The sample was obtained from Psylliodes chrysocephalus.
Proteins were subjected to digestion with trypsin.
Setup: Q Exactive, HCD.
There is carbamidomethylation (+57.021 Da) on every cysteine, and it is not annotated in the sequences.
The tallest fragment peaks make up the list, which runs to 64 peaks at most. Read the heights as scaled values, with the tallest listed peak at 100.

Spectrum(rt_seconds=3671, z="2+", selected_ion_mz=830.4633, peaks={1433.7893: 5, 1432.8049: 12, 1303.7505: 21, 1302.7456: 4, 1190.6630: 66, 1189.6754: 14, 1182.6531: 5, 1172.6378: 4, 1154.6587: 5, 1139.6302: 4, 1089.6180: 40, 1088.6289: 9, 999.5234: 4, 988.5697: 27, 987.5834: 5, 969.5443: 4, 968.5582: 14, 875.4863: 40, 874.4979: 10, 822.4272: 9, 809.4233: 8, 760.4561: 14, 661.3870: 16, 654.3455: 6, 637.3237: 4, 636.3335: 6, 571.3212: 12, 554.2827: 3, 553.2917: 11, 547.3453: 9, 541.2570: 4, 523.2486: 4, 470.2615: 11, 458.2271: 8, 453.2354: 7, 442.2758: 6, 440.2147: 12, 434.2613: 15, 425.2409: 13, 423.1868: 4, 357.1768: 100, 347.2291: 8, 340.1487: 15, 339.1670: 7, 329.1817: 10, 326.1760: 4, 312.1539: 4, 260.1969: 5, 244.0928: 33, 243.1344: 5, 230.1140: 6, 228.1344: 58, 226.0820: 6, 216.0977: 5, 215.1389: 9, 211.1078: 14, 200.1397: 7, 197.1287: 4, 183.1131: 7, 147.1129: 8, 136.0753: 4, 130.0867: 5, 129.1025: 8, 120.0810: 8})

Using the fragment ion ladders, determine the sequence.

At charge 2+, a precursor m/z of 830.4633 gives a neutral mass of 1658.912 Da.

With water plus a proton (19.018) as the starting point, the y ladder from the C-terminus reads:
y1 147.1129: +128.0951 = K
y2 260.1969: +113.0840 = L/I
y3 347.2291: +87.0322 = S
y4 434.2613: +87.0322 = S
y5 547.3453: +113.0840 = L/I
y6 661.3870: +114.0417 = N
y7 760.4561: +99.0691 = V
y8 875.4863: +115.0302 = a gap consistent with D
y9 988.5697: +113.0834 = L/I
y10 1089.6180: +101.0483 = T
y11 1190.6630: +101.0450 = T
y12 1303.7505: +113.0875 = L/I
The last y ion falls 356.17 short of MH+, which corresponds to an unread stretch

b series | from N-terminus | start H+ (1.007):
b2 228.1344: +227.1271 = a gap that could be A + R, or L/I + N, or Q + V
b3 357.1768: +129.0424 = E
b4 470.2615: +113.0847 = L/I

These singly charged ions give only part of the sequence: [227.1271 Da]ELTTL[115.0302 Da]VNLSSLK. L = Leu or Ile.

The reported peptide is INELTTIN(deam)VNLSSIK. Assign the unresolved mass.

227.1271: IN, 227.127 by calculation
115.0302: N(deam), 115.027 by calculation
Whole peptide: calculated 1658.909 Da, measured 1658.912.

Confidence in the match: 99%
Interpreted peaks: 357.1768 (b3) | 1190.6630 (y11) | 228.1344 (b2) | 875.4863 (y8) | 1089.6180 (y10) | 244.0928 (NE internal) | 988.5697 (y9) | 1303.7505 (y12) | 661.3870 (y6) | 434.2613 (y4) | 340.1487 (b3-NH3) | 760.4561 (y7) | 211.1078 (b2-NH3) | 470.2615 (b4) | 329.1817 (a3) | 215.1389 (LT internal) | 547.3453 (y5) | 147.1129 (y1) | 347.2291 (y3) | 458.2271 (NELT internal) | 129.1025 (y1-H2O) | 200.1397 (a2) | 339.1670 (b3-H2O) | 453.2354 (b4-NH3) | 226.0820 (NE-H2O internal) | 654.3455 (b6-H2O) | 260.1969 (y2) | 243.1344 (EL internal) | 216.0977 (NE-CO internal) | 130.0867 (y1-NH3) | 197.1287 (LT-H2O internal) | 554.2827 (b5-NH3)